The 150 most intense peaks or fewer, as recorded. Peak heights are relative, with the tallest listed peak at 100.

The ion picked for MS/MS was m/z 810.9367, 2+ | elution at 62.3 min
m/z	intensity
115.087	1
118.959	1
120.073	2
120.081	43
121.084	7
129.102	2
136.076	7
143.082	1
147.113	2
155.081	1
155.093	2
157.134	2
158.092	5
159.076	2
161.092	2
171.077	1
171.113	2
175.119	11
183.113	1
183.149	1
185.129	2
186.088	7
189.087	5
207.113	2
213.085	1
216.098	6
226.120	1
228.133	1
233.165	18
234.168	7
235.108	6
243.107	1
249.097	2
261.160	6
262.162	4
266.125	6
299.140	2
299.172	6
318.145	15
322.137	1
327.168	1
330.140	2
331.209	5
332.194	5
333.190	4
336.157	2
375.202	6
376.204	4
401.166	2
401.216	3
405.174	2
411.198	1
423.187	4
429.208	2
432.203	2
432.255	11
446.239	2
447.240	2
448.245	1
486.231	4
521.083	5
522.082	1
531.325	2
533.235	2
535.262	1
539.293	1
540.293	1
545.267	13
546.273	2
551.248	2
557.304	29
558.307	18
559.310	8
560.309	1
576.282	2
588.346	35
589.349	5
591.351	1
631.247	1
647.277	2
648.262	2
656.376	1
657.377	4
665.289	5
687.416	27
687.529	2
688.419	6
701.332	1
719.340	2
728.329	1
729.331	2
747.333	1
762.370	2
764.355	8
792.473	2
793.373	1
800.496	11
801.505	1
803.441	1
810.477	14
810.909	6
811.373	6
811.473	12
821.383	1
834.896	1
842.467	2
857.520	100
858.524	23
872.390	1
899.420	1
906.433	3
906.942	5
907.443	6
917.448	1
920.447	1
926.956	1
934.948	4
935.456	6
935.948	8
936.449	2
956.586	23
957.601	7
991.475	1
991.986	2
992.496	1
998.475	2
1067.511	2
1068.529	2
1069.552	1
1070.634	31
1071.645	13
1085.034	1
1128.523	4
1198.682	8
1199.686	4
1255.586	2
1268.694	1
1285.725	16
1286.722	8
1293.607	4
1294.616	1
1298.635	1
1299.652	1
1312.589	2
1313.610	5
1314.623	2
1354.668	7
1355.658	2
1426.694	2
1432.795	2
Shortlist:
- TSFSQNVGLVGVTGVR, near certain, 99%
Formula: C70H117N21O23
Mass error: -2.6 ppm
Cleavages seen: 13 of 15
Observed mass: 1619.859 Da
Residues whose order the peaks leave open: T1-S2, G14-V15
Ions assigned: 857.520 y9, 120.081 imm. F, 588.346 y6, 1070.634 y11, 687.416 y7, 858.524 y9 M+1, 956.586 y10, 1285.725 y13, 318.145 b3-H2O, 1071.645 y11 M+1, 432.255 y4, 800.496 y8, 175.119 y1, 1198.682 y12, 1286.722 y13 M+1, 764.355 b7, 121.084 imm. F M+1, 688.419 y7 M+1, 216.098 SQ internal, 235.108 SF internal, 331.209 y3, 158.092 y1-NH3, 189.087 b2, 589.349 y6 M+1, 665.289 b6, 423.187 b4, 1199.686 y12 M+1, 551.248 b5, 647.277 b6-H2O, 648.262 b6-NH3, 161.092 a2, 1432.795 y14, 330.140 SQN internal, 405.174 b4-H2O, 429.208 SQNV internal, 171.113 GL internal, 336.157 b3, 531.325 y5, 159.076 TG internal, 533.235 b5-H2O, 207.113 SF-CO internal, 1268.694 y13-NH3, 747.333 b7-NH3, 171.077 b2-H2O, 917.448 b9-NH3, 243.107 QN internal, 801.505 y8 M+1, 821.383 b8

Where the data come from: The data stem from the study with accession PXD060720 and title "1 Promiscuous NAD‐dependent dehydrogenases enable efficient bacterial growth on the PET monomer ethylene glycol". The sample analysed here came from Paracoccus denitrificans SD1. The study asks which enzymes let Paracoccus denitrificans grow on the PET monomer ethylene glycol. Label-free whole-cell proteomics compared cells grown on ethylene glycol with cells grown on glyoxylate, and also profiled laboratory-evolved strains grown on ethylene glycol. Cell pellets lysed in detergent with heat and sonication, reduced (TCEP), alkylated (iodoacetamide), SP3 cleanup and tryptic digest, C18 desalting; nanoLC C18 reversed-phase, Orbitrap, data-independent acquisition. Sample conditions: material: cells. The protease here was trypsin. Instrument and fragmentation method: Orbitrap Exploris 480, HCD.